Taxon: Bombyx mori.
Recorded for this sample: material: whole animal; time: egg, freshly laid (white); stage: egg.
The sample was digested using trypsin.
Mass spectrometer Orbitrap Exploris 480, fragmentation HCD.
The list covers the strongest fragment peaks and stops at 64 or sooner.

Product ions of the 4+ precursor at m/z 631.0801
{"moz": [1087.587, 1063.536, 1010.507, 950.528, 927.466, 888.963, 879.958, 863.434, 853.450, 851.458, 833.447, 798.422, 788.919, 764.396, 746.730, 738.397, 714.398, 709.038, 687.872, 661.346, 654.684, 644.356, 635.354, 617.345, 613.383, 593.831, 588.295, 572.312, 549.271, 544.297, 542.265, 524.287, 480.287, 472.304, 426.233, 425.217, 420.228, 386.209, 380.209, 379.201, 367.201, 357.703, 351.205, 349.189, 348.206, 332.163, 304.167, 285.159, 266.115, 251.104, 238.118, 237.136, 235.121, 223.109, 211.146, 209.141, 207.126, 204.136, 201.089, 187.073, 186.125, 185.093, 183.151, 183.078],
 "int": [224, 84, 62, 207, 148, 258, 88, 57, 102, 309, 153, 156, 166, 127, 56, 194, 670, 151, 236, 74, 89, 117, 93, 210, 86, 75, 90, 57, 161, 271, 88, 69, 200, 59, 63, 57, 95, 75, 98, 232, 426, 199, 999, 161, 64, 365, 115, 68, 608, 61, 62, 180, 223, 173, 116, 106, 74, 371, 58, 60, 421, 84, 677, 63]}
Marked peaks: 183.08 int. AE-H2O, 183.15 int. PI-CO, 186.13 y2-H2O, 187.07 b2, 201.09 int. AE, 204.14 y2, 207.13 int. HP-CO, 209.14 int. VH-CO, 211.15 int. PI, 235.12 int. HP, 237.14 int. VH, 266.12 b3-H2O, 348.21 int. PHL, 349.19 y6-NH3 2+, 357.70 y6 2+, 367.20 y3, 379.20 b4-H2O, 386.21 int. K[Carbamidomethyl]AE, 420.23 int. YK[Carbamidomethyl]A, 425.22 int. STVH, 426.23 y7 2+, 480.29 y4, 542.27 b5-H2O, 544.30 y9 2+, 549.27 int. YK[Carbamidomethyl]AE, 593.83 y10 2+, 617.35 y5, 635.35 y11-H2O 2+, 644.36 y11 2+, 654.68 y17 3+, 687.87 y12 2+, 709.04 y18 3+, 714.40 y6, 738.40 y13 2+, 746.73 y19 3+, 788.92 y14 2+, 798.42 b7-H2O, 851.46 y7, 853.45 y15 2+, 879.96 y16-H2O 2+, 888.96 y16 2+, 927.47 b8-H2O, 950.53 y8, 1087.59 y9
Best candidate: EGPIYK[Carbamidomethyl]AETTSTVHVHPHLYGK
Estimated confidence: more likely than not, 75%
Competing matches: none in contention
Measured neutral mass: 2520.291 Da